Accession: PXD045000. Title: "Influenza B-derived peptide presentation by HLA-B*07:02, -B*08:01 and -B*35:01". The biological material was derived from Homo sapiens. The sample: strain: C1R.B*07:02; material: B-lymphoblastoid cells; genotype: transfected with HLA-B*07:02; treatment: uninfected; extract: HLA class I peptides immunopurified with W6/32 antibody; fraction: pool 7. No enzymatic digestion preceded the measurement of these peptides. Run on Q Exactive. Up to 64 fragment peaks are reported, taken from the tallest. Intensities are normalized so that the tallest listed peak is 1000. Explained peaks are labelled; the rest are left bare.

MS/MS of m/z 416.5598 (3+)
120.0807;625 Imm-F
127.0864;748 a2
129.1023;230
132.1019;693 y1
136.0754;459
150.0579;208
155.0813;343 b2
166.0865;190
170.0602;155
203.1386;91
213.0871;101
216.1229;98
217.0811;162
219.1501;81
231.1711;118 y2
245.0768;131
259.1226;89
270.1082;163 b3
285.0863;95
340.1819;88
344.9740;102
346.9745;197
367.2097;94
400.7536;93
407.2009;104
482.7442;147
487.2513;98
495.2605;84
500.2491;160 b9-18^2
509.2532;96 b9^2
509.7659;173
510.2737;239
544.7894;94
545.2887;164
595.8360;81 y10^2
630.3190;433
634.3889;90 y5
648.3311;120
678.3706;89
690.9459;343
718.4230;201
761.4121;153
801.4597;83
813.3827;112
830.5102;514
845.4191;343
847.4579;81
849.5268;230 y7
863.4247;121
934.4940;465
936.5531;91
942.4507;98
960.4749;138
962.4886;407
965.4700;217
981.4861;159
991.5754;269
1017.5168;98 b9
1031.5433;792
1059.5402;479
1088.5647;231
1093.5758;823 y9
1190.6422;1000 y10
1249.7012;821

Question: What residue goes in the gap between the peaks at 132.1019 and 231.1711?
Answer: A difference of 99.0692 is observed; it matches valine (V), residue mass 99.0684.

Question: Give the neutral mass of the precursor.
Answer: From (m/z − 1.00728) × 3 we get 1246.658 Da.

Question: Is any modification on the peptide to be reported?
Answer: Nope.

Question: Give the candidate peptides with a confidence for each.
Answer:
  GPDESKQKFVL: near certain

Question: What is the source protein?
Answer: Histidine--tRNA ligase, cytoplasmic (HARS1, P12081), residues 46 to 56.